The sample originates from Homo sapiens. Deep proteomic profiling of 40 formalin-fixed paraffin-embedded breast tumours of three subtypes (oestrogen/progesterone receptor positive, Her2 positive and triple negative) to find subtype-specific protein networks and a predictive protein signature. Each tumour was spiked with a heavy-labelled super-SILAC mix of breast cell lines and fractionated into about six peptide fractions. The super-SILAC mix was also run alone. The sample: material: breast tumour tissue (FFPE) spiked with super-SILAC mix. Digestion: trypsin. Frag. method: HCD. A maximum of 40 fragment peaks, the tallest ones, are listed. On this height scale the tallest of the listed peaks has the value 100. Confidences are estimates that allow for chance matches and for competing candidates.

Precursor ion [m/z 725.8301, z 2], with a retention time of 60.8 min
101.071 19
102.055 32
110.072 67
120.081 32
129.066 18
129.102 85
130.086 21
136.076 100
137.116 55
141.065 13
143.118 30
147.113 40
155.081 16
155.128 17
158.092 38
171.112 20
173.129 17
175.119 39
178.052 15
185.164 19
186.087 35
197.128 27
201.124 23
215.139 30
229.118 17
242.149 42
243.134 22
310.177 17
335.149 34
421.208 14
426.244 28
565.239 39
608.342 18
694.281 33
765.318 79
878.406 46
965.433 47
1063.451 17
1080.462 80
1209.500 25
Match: AGLEN[+0.9840]SLAETEC[+57.0215]R [0.99]
Mods: deamidation on N5 and carbamidomethylation on C12
Chemical formula: C57H95N17O25S
Precursor error: +3.5 ppm
Protein: Keratin, type I cytoskeletal 15 (KRT15, P19012)
Residues: 344-356
Observed mass: 1449.646 Da
Fragment ions:
101.071	a2
102.055	Imm-E
129.066	b2
143.118	int. GL-CO
158.092	y1-NH3
171.112	int. GL
173.129	int. SL-CO
175.119	y1
201.124	int. SL
215.139	int. LE-CO
242.149	b3
243.134	int. LE
335.149	y2
565.239	y4
694.281	y5
765.318	y6
878.406	y7
965.433	y8
1080.462	y9
1209.500	y10